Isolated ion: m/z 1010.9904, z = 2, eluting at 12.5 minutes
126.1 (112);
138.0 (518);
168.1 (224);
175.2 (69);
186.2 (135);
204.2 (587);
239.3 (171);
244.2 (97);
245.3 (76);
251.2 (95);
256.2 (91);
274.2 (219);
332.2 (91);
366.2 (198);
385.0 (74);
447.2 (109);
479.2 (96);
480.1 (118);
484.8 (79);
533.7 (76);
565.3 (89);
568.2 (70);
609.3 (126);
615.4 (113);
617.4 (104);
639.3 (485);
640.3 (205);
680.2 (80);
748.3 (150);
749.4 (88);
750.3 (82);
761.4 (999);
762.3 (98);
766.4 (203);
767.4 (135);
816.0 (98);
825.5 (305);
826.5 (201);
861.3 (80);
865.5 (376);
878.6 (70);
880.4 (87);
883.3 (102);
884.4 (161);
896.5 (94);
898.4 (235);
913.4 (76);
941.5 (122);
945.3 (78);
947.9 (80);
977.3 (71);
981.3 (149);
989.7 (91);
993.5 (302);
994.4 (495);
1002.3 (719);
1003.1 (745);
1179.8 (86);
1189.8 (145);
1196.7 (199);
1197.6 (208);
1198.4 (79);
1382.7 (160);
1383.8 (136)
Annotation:
175.2: y1
239.3: b2-NH3
244.2: y2-H2O
256.2: b2
568.2: a5
639.3: y5
640.3: y5 iso1
825.5: y7
826.5: y7 iso1
880.4: b15++
1002.3: prec-H2O++
1196.7: b10
1382.7: b12
1383.8: b12 iso1
ID: VRPNEENNKDADLYTSR - 90%
Mods: none; Theoretical neutral mass: 2019.9610 Da; Intensity explained: 25%; Protein match: Neurotrophic factor BDNF precursor form (BDNF, P23560); Location: 77-93; Taxon: Homo sapiens; Order taken from the database: V1-R2, P3-D10, A11-D12, L13-T15

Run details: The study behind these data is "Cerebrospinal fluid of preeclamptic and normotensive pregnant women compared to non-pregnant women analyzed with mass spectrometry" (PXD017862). Organism of origin: Homo sapiens. Conditions of this sample: material: cerebrospinal fluid; clinical group: preeclampsia. Cleaved with trypsin. The instrument was Orbitrap Fusion Lumos. Fragment tolerance: 0.5 m/z.